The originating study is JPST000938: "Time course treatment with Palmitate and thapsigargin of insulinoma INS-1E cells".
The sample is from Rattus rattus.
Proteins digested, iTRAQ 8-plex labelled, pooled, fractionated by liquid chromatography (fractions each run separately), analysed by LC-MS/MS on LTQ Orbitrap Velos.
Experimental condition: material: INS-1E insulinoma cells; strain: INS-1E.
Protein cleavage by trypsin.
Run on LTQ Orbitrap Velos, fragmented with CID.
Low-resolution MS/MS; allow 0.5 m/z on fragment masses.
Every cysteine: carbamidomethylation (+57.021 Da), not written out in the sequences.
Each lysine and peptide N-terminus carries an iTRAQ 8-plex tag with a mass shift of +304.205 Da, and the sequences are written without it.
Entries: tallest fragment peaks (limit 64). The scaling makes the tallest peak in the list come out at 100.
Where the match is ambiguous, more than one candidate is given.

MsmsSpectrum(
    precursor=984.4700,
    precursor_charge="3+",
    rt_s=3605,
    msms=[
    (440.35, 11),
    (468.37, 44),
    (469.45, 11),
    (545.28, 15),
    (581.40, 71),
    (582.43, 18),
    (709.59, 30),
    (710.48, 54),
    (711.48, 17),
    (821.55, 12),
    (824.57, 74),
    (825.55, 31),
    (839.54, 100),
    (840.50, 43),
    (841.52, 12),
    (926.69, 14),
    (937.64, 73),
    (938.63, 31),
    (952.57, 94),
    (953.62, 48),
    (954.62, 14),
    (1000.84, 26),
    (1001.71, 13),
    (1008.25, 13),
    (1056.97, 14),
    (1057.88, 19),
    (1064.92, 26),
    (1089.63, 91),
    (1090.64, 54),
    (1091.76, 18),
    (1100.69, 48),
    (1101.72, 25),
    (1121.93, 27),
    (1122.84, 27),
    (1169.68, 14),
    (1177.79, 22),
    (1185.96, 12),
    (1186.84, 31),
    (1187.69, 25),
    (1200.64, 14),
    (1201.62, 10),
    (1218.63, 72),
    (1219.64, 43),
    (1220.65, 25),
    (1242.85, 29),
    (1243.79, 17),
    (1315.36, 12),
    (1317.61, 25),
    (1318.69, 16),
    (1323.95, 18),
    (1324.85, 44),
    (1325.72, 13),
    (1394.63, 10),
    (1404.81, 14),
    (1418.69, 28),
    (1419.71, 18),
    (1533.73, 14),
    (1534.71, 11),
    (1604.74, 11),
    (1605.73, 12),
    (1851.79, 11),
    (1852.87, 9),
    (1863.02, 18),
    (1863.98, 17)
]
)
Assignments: 581.40 y5, 710.48 y6 +E, 839.54 y7 +E, 952.57 y8 +L, 1089.63 y9 +H, 545.28 y9^2+, 1218.63 y10 +E, 1317.61 y11 +V, 1418.69 y12 +T, 1604.74 y14 +GE, 1851.79 y16 +SC, 926.69 y16^2+, 1008.25 y17^2+ +Y, 1064.92 y18^2+ +I, 1242.85 y21^2+ +IQD, 468.37 b1 +Y, 709.59 b3 +IQ, 824.57 b4 +D, 937.64 b5 +I, 1100.69 b6 +Y, 1404.81 b9 +SCG, 1533.73 b10 +E, 1863.02 b13 +TVE, 1000.84 b14^2+ +H, 1056.97 b15^2+ +L, 821.55 y7-H2O, 1200.64 y10-H2O, 1169.68 b7-H2O, 440.35 a1, 1121.93 b16^2+ or y19^2+, 1185.96 y20^2+ or b17^2+, 469.45 b1 isotope, 582.43 y5 isotope, 711.48 y6 isotope, 825.55 b4 isotope, 840.50 y7 isotope, 938.63 b5 isotope, 953.62 y8 isotope, 1090.64 y9 isotope, 1101.72 b6 isotope, 1219.64 y10 isotope, 1318.69 y11 isotope, 1419.71 y12 isotope, 1534.71 b10 isotope, 1605.73 y14 isotope, 1852.87 y16 isotope, 1863.98 b13 isotope
Peptide call: YIQDIYSCGETVEHLEESTAFR
Assignment confidence: 0.99
Mods: only the fixed ones | Chemical formula: C122[13C]7H195N32[15N]O44S | Calculated mass: 2950.3962 Da | Cleavages seen: 15 of 21 | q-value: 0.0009 | Protein: Cell division cycle 23 (Cdc23, A0A8I6AB31) | Location: 493-514 | Observed mass: 2950.388 Da | Residues the ladder does not order: I2-Q3, S7-C8, S18-R22